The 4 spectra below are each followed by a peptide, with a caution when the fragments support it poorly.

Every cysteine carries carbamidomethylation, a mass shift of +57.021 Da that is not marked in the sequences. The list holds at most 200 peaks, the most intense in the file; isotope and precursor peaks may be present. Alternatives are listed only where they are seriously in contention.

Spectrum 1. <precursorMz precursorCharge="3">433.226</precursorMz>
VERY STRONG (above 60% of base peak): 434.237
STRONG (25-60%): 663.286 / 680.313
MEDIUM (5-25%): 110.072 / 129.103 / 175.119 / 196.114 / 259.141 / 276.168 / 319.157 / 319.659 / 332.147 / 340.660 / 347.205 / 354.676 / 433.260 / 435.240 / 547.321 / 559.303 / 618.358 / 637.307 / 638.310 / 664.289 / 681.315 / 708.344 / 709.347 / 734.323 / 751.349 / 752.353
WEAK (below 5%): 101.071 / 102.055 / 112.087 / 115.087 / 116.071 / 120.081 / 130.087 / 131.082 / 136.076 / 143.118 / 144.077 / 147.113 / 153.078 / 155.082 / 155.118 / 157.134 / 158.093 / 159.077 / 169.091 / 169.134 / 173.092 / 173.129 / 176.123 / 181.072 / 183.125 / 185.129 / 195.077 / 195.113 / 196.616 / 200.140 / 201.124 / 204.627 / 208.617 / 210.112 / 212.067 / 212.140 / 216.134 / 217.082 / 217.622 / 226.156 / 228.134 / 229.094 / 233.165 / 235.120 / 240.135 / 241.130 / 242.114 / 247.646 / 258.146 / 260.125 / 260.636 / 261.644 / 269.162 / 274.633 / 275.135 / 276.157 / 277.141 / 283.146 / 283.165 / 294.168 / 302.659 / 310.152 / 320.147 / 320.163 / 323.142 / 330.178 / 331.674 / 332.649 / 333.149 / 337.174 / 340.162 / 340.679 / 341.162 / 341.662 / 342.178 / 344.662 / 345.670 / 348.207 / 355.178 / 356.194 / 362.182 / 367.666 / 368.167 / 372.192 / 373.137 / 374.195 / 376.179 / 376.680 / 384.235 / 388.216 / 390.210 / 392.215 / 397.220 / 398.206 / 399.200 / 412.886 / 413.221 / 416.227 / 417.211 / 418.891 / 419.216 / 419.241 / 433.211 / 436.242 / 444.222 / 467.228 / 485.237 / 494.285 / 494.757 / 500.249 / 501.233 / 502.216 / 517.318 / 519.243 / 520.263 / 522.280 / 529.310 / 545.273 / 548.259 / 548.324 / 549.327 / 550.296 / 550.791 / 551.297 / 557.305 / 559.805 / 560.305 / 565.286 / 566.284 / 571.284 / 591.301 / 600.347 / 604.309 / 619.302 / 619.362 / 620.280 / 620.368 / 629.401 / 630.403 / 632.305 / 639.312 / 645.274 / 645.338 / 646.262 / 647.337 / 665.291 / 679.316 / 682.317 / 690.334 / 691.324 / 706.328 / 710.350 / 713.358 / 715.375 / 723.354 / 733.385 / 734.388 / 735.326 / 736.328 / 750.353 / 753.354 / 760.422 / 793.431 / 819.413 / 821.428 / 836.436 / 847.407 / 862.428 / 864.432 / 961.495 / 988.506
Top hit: [+42.0106]-HRVEDALSATR selected as M+1 (very high)
Chemical formula: C53H89N19O19
Bonds covered: 10 of 10
Precursor neutral mass: 1296.656 Da (M+1 peak)
Peak assignments: 175.12 [y(1)], 276.17 [y(2)], 347.21 [y(3)], 217.62 [y(4)++], 547.32 [y(5)], 618.36 [y(6)], 733.39 [y(7)], 862.43 [y(8)], 961.50 [y(9)], 559.30 [y(10)++], 679.32 [b(5)], 340.16 [b(5)++], 750.35 [b(6)], 158.09 [y(1)-NH3], 259.14 [y(2)-NH3], 330.18 [y(3)-NH3], 416.23 [y(4)-H2O], 417.21 [y(4)-NH3], 208.62 [y(4)-H2O++], 529.31 [y(5)-H2O], 600.35 [y(6)-H2O], 715.38 [y(7)-H2O], 550.30 [y(10)-H2O++], 550.79 [y(10)-NH3++], 467.23 [b(8)-NH3++], 242.11 [internal SAT-H2O], 260.13 [internal SAT], 500.25 [internal RVED], 102.06 [immonium E], 110.07 [immonium H], 112.09 [immonium R-NH3], 176.12 [y(1) isotope], 340.66 [b(5)++ isotope], 341.16 [b(5)++ 2nd isotope], 341.66 [b(5)++ 3rd isotope], 348.21 [y(3) isotope], 548.32 [y(5) isotope], 549.33 [y(5) 2nd isotope], 551.30 [y(10)-NH3++ isotope], 559.81 [y(10)++ isotope], 560.31 [y(10)++ 2nd isotope], 619.36 [y(6) isotope], 620.37 [y(6) 2nd isotope], 680.31 [b(5) isotope], 681.32 [b(5) 2nd isotope], 682.32 [b(5) 3rd isotope], 734.39 [y(7) isotope], 751.35 [b(6) isotope], 752.35 [b(6) 2nd isotope], 753.35 [b(6) 3rd isotope]

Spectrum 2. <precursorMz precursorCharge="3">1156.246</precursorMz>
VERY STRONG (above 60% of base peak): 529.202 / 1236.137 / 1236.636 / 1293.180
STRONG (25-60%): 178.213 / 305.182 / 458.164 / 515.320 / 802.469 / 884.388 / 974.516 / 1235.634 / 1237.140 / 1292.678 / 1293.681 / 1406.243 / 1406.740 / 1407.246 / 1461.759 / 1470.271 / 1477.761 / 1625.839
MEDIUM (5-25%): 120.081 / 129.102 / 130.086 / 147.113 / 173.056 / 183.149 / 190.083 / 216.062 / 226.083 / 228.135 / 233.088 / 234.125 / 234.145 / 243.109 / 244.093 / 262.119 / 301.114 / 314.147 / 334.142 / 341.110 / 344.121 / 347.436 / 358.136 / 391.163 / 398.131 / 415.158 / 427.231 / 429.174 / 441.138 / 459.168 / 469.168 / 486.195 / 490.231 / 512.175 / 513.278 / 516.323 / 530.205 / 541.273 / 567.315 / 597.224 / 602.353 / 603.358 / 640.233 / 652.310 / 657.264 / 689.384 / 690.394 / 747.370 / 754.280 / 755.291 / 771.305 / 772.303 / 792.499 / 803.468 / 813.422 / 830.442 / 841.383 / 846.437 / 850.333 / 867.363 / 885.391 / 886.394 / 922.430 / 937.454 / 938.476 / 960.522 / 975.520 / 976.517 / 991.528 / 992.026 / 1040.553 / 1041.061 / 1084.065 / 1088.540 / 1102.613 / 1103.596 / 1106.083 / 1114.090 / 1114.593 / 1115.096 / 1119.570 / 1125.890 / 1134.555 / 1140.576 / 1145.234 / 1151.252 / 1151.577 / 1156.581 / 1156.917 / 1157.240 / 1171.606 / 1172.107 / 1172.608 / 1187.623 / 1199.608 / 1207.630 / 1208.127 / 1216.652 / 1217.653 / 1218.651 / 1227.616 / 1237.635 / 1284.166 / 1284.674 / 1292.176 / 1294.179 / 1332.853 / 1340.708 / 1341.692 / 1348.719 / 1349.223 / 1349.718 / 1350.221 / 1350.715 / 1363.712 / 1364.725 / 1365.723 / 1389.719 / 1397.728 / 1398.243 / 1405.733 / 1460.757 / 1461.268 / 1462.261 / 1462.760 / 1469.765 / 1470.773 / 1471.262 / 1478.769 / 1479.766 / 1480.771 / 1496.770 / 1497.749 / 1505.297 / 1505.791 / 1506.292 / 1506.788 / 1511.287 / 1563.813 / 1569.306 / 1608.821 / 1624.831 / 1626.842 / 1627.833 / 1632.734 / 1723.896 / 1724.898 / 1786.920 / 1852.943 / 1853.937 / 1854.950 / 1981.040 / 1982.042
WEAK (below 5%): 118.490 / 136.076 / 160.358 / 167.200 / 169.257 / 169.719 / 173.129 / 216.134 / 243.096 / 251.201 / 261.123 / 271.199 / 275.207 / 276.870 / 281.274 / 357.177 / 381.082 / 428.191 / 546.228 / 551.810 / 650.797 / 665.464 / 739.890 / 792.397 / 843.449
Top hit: [+42.0106]-GDQ[+0.9840]NAQNLLGADFVKEVFNFNKGDISSPIASK (moderate); or [+42.0106]-GDQN[+0.9840]AQNLLGADFVKEVFNFNKGDISSPIASK (very low)
Precursor neutral mass: 3465.716 Da
Peak assignments (top candidate): 147.11 [y(1)], 234.15 [y(2)], 305.18 [y(3)], 515.32 [y(5)], 602.35 [y(6)], 689.38 [y(7)], 802.47 [y(8)], 974.52 [y(10)], 1102.61 [y(11)], 551.81 [y(11)++], 1216.65 [y(12)], 1363.71 [y(13)], 1477.76 [y(14)], 1624.83 [y(15)], 1723.90 [y(16)], 1852.94 [y(17)], 1981.04 [y(18)], 1040.55 [y(19)++], 1114.09 [y(20)++], 1171.61 [y(21)++], 1235.63 [y(23)++], 1292.18 [y(24)++], 1348.72 [y(25)++], 1405.73 [y(26)++], 1469.77 [y(27)++], 1505.30 [y(28)++], 129.10 [y(1)-H2O], 130.09 [y(1)-NH3], 216.13 [y(2)-H2O], 1496.77 [y(28)-NH3++], 173.06 [internal GD], 228.14 [internal NL], 234.13 [internal FN-CO], 243.11 [internal QN], 244.09 [internal Q[+0.9840]N], 262.12 [internal FN], 314.15 [internal NAQ], 334.14 [internal ADF], 357.18 [internal LGAD], 391.16 [internal GADF], 427.23 [internal AQNL], 428.19 [internal NAQN], 490.23 [internal EVFN], 120.08 [immonium F], 516.32 [y(5) isotope], 603.36 [y(6) isotope], 690.39 [y(7) isotope], 803.47 [y(8) isotope], 975.52 [y(10) isotope], 976.52 [y(10) 2nd isotope], 1041.06 [y(19)++ isotope], 1114.59 [y(20)++ isotope], 1115.10 [y(20)++ 2nd isotope], 1172.11 [y(21)++ isotope], 1172.61 [y(21)++ 2nd isotope], 1217.65 [y(12) isotope], 1218.65 [y(12) 2nd isotope], 1236.14 [y(23)++ isotope], 1236.64 [y(23)++ 2nd isotope], 1237.14 [y(23)++ 3rd isotope], 1292.68 [y(24)++ isotope], 1293.18 [y(24)++ 2nd isotope], 1293.68 [y(24)++ 3rd isotope], 1349.22 [y(25)++ isotope], 1349.72 [y(25)++ 2nd isotope], 1350.22 [y(25)++ 3rd isotope], 1364.73 [y(13) isotope], 1365.72 [y(13) 2nd isotope], 1470.27 [y(27)++ isotope], 1470.77 [y(27)++ 2nd isotope], 1471.26 [y(27)++ 3rd isotope], 1478.77 [y(14) isotope], 1479.77 [y(14) 2nd isotope], 1480.77 [y(14) 3rd isotope], 1505.79 [y(28)++ isotope], 1506.29 [y(28)++ 2nd isotope], 1506.79 [y(28)++ 3rd isotope], 1625.84 [y(15) isotope], 1626.84 [y(15) 2nd isotope], 1627.83 [y(15) 3rd isotope], 1724.90 [y(16) isotope], 1853.94 [y(17) isotope], 1854.95 [y(17) 2nd isotope], 1982.04 [y(18) isotope]

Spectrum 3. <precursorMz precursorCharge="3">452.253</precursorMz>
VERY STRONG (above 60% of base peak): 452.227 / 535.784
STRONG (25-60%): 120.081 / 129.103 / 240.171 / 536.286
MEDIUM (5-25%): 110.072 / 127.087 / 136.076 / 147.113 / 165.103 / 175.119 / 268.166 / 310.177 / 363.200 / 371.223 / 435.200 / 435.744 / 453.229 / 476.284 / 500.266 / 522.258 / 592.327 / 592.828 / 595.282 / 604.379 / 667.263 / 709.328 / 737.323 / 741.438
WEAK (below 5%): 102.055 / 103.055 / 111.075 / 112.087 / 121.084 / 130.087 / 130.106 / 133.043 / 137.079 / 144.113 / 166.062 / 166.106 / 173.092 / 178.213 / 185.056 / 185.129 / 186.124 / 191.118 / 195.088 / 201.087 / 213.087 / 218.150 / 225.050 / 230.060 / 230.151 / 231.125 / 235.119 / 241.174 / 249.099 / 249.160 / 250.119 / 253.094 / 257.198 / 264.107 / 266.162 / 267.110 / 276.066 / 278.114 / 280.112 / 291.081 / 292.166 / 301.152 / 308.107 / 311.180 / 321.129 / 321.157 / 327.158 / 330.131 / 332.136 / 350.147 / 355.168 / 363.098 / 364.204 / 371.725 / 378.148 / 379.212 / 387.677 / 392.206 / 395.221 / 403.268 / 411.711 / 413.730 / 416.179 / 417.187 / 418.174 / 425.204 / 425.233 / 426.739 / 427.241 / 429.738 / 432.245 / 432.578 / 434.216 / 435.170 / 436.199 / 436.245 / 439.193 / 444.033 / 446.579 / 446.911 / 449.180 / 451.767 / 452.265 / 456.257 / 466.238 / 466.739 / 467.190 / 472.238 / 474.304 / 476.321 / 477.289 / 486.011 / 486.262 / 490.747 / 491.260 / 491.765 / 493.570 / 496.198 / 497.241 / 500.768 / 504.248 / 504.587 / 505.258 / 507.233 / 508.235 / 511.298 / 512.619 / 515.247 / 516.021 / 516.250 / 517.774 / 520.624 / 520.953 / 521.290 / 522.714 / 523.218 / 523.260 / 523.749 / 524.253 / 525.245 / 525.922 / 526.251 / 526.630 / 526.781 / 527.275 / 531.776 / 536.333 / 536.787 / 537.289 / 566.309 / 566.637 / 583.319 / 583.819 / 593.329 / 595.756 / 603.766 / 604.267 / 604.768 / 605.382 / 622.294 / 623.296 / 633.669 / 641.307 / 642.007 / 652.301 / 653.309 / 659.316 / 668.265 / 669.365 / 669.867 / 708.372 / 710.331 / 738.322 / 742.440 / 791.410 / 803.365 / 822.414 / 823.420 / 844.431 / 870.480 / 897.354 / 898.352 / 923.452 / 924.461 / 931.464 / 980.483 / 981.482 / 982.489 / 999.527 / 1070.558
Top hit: unknown
Precursor neutral mass: 1353.737 Da

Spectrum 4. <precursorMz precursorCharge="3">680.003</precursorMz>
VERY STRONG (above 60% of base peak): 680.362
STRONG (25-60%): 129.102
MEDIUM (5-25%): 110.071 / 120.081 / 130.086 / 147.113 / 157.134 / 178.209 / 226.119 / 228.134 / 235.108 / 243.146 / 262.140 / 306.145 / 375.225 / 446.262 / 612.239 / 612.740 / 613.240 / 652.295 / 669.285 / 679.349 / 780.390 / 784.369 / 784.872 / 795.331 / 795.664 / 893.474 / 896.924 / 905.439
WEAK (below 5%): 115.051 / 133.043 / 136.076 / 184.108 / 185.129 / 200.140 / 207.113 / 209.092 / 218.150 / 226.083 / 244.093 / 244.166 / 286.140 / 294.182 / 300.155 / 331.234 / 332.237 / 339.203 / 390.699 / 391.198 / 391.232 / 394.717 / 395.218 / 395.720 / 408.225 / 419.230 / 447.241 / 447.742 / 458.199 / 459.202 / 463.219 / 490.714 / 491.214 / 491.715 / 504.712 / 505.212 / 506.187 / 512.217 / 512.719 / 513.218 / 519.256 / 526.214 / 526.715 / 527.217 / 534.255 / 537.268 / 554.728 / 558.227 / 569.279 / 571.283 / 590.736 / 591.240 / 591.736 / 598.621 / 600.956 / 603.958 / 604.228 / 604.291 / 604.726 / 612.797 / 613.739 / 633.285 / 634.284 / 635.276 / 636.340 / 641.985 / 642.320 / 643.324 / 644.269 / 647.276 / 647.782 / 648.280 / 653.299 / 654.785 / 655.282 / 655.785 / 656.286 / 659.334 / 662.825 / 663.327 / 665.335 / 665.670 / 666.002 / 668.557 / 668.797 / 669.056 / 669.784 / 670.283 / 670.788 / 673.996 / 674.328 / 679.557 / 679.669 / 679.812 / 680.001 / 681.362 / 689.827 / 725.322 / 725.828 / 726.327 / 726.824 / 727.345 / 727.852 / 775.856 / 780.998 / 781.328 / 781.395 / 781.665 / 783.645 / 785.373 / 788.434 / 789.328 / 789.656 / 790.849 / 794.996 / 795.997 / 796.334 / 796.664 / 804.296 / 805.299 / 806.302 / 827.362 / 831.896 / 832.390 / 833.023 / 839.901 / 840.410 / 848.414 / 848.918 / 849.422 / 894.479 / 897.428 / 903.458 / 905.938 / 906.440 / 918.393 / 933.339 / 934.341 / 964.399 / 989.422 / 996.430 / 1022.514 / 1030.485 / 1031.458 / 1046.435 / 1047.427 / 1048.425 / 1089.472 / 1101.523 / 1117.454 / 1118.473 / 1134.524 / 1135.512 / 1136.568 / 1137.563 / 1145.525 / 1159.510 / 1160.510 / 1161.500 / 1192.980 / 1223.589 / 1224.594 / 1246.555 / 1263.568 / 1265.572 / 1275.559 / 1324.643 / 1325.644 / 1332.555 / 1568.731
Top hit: [+42.0106]-AINKNETSNELKDENFK selected as M+2 (high)
Chemical formula: C86H138N24O33
Bonds covered: 15 of 16
Precursor neutral mass: 2036.987 Da (M+2 peak)
Peak assignments: 147.11 [y(1)], 294.18 [y(2)], 408.23 [y(3)], 537.27 [y(4)], 652.30 [y(5)], 780.39 [y(6)], 390.70 [y(6)++], 893.47 [y(7)], 447.24 [y(7)++], 1022.51 [y(8)], 1136.57 [y(9)], 1223.59 [y(10)], 1324.64 [y(11)], 662.83 [y(11)++], 727.35 [y(12)++], 784.37 [y(13)++], 848.41 [y(14)++], 905.44 [y(15)++], 603.96 [y(15)+++], 129.10 [y(1)-H2O], 130.09 [y(1)-NH3], 519.26 [y(4)-H2O], 634.28 [y(5)-H2O], 775.86 [y(13)-NH3++], 839.90 [y(14)-NH3++], 896.92 [y(15)-NH3++], 506.19 [internal DENF], 120.08 [immonium F], 391.20 [y(6)++ isotope], 447.74 [y(7)++ isotope], 604.29 [y(15)+++ isotope], 653.30 [y(5) isotope], 663.33 [y(11)++ isotope], 727.85 [y(12)++ isotope], 781.40 [y(6) isotope], 784.87 [y(13)++ isotope], 785.37 [y(13)++ 2nd isotope], 840.41 [y(14)-NH3++ isotope], 848.92 [y(14)++ isotope], 849.42 [y(14)++ 2nd isotope], 894.48 [y(7) isotope], 897.43 [y(15)-NH3++ isotope], 905.94 [y(15)++ isotope], 906.44 [y(15)++ 2nd isotope], 1137.56 [y(9) isotope], 1224.59 [y(10) isotope], 1325.64 [y(11) isotope]

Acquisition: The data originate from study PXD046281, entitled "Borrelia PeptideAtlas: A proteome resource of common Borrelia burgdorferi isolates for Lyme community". Derived from Borreliella burgdorferi. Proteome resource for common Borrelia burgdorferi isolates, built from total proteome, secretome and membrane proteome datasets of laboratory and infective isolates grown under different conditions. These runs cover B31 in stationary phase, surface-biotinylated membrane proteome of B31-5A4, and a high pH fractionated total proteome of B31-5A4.